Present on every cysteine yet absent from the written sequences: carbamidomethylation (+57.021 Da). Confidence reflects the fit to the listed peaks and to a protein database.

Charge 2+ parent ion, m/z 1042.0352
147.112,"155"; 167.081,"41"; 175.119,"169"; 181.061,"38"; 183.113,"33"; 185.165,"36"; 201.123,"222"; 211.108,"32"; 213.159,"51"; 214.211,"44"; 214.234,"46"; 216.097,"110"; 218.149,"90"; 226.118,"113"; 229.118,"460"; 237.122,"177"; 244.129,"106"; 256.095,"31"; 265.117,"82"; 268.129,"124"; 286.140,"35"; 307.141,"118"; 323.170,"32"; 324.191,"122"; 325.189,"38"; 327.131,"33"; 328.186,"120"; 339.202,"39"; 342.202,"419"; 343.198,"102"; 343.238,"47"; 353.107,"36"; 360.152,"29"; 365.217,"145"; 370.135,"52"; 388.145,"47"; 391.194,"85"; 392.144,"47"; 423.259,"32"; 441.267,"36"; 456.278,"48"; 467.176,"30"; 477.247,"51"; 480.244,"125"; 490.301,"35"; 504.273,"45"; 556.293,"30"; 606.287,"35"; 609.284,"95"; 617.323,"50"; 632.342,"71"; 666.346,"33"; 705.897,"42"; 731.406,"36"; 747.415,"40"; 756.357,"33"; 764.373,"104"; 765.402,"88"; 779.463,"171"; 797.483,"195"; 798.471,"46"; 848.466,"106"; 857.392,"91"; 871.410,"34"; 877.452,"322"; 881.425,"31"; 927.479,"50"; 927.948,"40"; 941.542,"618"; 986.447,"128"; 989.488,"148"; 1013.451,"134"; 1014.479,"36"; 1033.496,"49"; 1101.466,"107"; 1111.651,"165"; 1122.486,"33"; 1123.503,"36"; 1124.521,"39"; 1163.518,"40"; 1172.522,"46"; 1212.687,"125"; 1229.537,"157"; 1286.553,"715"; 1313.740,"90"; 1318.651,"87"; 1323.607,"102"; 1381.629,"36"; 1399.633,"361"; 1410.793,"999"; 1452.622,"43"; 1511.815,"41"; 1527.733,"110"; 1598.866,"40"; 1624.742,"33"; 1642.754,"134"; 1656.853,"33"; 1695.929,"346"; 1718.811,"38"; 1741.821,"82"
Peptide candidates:
* GGDSAPSTPTTGLPIVQISER [firm, 99%]
Modified residues: none; Theoretical neutral mass: 2082.0593 Da; Explained intensity: 30%; Backbone bonds with an ion: 13 of 20; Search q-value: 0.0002; Protein's organism: Dreissena polymorpha; Neutral mass: 2082.056 Da; Residues whose order the peaks leave open: G1-A5, G12-L13, P14-I15, S19-E20
Peak assignments:
ion	m/z
y1	175.119
y3	391.194
y4	504.273
y5	632.342
y6	731.406
y8	941.542
y10	1111.651
y11	1212.687
y12	1313.740
y13	1410.793
y13²⁺	705.897
y14	1511.815
y15	1598.866
y16	1695.929
y16²⁺	848.466
b5	388.145
y14-H2O²⁺	747.415
b5-H2O	370.135
b13-H2O	1124.521
a5	360.152
internal-PST-H2O	268.129
internal-PST	286.140
Further peaks fit a co-eluting peptide: TYSDYESLNECLEGICK (2+, m/z 1040.95): y1 147.112, b2 265.117, y2 307.141, b4 467.176, y4 477.247, y5 606.287, y9 1122.486

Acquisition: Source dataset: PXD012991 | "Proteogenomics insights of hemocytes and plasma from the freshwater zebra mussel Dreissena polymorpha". Biological source: Dreissena polymorpha. enzyme=trypsin. The mass spectrometer used for acquisition was Q Exactive.